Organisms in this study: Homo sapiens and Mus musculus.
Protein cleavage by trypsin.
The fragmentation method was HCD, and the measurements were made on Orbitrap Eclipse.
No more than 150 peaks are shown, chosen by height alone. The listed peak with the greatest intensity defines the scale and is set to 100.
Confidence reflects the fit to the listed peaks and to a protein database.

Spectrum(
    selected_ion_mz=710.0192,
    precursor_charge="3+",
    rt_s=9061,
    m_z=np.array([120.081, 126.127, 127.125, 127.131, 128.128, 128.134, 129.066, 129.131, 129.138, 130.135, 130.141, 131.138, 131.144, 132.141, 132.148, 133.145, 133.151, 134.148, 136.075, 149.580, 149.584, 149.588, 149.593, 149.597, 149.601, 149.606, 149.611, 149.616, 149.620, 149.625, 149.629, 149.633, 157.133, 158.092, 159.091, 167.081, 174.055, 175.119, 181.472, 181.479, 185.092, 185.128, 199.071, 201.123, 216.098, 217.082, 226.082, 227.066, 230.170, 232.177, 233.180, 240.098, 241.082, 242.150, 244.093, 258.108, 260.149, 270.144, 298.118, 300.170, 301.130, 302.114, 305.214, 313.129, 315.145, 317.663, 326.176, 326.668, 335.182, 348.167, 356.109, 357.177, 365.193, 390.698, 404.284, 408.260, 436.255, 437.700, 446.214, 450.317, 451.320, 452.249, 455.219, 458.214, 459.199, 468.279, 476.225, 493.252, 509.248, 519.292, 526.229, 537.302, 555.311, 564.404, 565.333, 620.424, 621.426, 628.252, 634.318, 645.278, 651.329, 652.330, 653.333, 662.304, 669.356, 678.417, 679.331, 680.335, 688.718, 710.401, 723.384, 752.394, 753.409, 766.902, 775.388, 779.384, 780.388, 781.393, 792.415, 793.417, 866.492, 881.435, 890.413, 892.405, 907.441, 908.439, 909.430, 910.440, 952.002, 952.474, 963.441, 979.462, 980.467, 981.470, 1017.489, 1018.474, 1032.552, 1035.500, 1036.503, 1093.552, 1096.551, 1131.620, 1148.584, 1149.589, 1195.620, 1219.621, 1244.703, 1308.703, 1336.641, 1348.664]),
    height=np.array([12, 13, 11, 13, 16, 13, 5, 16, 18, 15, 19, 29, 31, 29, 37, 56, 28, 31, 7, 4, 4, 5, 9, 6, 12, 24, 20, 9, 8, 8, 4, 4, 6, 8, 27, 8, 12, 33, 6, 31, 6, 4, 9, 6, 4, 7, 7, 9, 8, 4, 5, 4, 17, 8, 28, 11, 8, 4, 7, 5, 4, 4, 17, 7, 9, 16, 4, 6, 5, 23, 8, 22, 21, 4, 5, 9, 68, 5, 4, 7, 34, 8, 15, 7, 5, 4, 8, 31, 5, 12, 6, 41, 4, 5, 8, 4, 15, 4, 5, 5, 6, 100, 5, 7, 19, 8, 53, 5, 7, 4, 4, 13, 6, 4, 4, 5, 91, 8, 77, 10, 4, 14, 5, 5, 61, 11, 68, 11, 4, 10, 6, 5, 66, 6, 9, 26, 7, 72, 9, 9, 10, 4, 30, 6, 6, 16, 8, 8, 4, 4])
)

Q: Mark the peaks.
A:
m/z 175.119: y1 +R
m/z 365.193: y2 +W[+3.9949]
m/z 493.252: y3 +Q
m/z 679.331: y4 +W
m/z 792.415: y5 +L
m/z 907.441: y6 +D
m/z 1035.500: y7 +Q
m/z 1148.584: y8 +I
m/z 1219.621: y9 +A
m/z 1348.664: y10 +E
m/z 436.255: b1 +[+304.2071]-M
m/z 537.302: b2 +T
m/z 652.330: b3 +D
m/z 780.388: b4 +Q
m/z 909.430: b5 +E
m/z 980.467: b6 +A
m/z 1093.552: b7 +I
m/z 1336.641: b9 +QD
m/z 158.092: y1-NH3
m/z 348.167: y2-NH3
m/z 476.225: y3-NH3
m/z 662.304: y4-NH3
m/z 775.388: y5-NH3
m/z 890.413: y6-NH3
m/z 1017.489: y7-H2O
m/z 1018.474: y7-NH3
m/z 509.248: y7-H2O^2
m/z 519.292: b2-H2O
m/z 634.318: b3-H2O
m/z 892.405: b5-NH3
m/z 963.441: b6-NH3
m/z 408.260: a1
m/z 752.394: a4
m/z 881.435: a5
m/z 952.474: a6
m/z 157.133: int(AI-CO)
m/z 185.128: int(AI)
m/z 199.071: int(TD-H2O)
m/z 216.098: int(DQ-CO)
m/z 217.082: int(TD)
m/z 240.098: int(QE-H2O)
m/z 242.150: int(IQ)
m/z 244.093: int(DQ)
m/z 258.108: int(QE)
m/z 300.170: int(LW)
m/z 315.145: int(WQ)
m/z 357.177: int(IQD)
m/z 159.091: immonium W
m/z 305.214: cleaved tag
m/z 126.127: reporter
m/z 127.125: reporter
m/z 127.131: reporter
m/z 128.128: reporter
m/z 128.134: reporter
m/z 129.131: reporter
m/z 129.138: reporter
m/z 130.135: reporter
m/z 130.141: reporter
m/z 131.138: reporter
m/z 131.144: reporter
m/z 132.141: reporter
m/z 132.148: reporter
m/z 133.145: reporter
m/z 133.151: reporter
m/z 134.148: reporter
m/z 653.333: b3+i
m/z 680.335: y4+i
m/z 781.393: b4+i
m/z 793.417: y5+i
m/z 908.439: y6+i
m/z 910.440: b5+i
m/z 981.470: b6+i
m/z 1036.503: y7+i
m/z 1149.589: y8+i

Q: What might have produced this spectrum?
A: [+304.2071]-MTDQEAIQDLWQW[+3.9949]R
ID confidence: good, 90%
Also possible: -

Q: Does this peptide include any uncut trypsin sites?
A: Zero missed sites.